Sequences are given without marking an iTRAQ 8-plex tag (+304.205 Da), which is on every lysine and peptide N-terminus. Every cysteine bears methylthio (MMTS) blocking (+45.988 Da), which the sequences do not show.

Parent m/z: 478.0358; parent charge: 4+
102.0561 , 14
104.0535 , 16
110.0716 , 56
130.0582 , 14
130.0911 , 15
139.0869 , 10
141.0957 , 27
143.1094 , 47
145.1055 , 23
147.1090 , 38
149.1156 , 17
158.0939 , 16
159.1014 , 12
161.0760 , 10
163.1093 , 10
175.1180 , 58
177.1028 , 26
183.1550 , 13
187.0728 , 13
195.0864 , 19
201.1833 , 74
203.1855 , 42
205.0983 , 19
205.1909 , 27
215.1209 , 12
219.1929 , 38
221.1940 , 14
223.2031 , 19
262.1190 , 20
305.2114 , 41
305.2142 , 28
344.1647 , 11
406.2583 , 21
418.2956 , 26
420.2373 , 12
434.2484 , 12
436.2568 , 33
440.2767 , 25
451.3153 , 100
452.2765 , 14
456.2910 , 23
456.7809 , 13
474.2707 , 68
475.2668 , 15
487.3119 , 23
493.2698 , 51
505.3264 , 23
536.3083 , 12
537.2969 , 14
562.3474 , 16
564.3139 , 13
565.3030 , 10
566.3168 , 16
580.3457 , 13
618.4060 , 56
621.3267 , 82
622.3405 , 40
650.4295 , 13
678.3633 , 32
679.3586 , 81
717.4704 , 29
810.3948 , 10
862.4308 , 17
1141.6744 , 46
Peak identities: 102.0561 [imm E] | 110.0716 [imm H] | 305.2114 [whole tag] | 406.2583 [b1+] | 451.3153 [y1+] | 456.2910 [b6++] | 487.3119 [b2-H2O+] | 505.3264 [b2+] | 562.3474 [y2-H2O+] | 580.3457 [b8++] | 618.4060 [b3+] | 717.4704 [b4+] | 1141.6744 [b8-H2O+]
Proposed peptide: TVIVHGFTLGEK
Reliability: very strong, 99%
Close rivals: none in contention
Formula: C74[13C]14H145N21[15N]2O23; Theoretical neutral mass: 1908.1294 Da; Backbone bonds with an ion: 7 of 11; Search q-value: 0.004; Source protein: Isoleucine--tRNA ligase, mitochondrial (IARS2, Q9NSE4); Organism: Homo sapiens; Measured neutral mass: 1908.114 Da

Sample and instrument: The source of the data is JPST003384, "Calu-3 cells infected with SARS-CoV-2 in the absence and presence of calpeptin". The origin of the sample is Homo sapiens. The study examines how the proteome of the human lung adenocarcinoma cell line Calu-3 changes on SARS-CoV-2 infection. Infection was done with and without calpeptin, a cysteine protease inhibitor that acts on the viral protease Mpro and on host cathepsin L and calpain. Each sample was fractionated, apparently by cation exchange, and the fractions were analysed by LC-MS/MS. Experimental condition: strain: Calu-3; material: cells. The protease here was trypsin. Instrument: TripleTOF 5600.